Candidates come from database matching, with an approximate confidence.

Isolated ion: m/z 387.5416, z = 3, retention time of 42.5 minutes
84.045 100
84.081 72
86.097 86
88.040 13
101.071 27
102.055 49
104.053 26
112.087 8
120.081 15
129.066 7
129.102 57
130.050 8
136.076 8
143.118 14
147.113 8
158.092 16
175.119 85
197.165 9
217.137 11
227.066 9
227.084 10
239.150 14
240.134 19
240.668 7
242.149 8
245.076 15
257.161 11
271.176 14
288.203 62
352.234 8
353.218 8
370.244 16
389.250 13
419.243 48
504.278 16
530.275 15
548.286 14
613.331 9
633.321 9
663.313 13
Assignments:
- 175.119: y1 +R
- 288.203: y2 +L
- 419.243: y3 +M
- 548.286: y4 +E
- 663.313: y5 +D
- 257.161: b2 +KQ
- 370.244: b3 +L
- 613.331: b5 +QD
- 158.092: y1-NH3
- 271.176: y2-NH3
- 530.275: y4-H2O
- 239.150: b2-H2O
- 240.134: b2-NH3
- 120.081: b2-H2O 2+
- 352.234: b3-H2O
- 353.218: b3-NH3
- 227.066: int. DE-H2O
- 242.149: int. QL
- 245.076: int. DE
- 84.045: immonium E-H2O
- 84.081: immonium K-NH3
- 86.097: immonium L/I
- 88.040: immonium D
- 101.071: immonium Q
- 102.055: immonium E
- 104.053: immonium M
- 112.087: immonium R-NH3
Match: KQLQDEMLR [very strong, 99%]
Modified residues: none
Chemical formula: C48H85N15O16S
Error: +0.9 ppm
Explained intensity: 82%
Backbone bonds with an ion: 7 of 8
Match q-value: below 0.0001
Source protein: Prelamin-A/C (LMNA, P02545)
Taxon: Homo sapiens
Neutral mass: 1159.603 Da

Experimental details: Species listed for the study: Escherichia coli and Homo sapiens. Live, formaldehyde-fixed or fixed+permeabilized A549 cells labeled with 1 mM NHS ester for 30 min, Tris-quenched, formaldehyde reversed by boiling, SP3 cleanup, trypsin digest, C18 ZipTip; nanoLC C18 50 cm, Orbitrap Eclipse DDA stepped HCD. Conditions of this sample: strain: A549; material: cells; treatment: 4% formaldehyde fixation + 0.1% Triton X-100 permeabilization; dose: 1 mM labeling reagent; time: 30 min labeling; medium: Ham's F-12K with 10% FBS. Enzyme used for proteolysis: trypsin. Measured on Orbitrap Eclipse (HCD).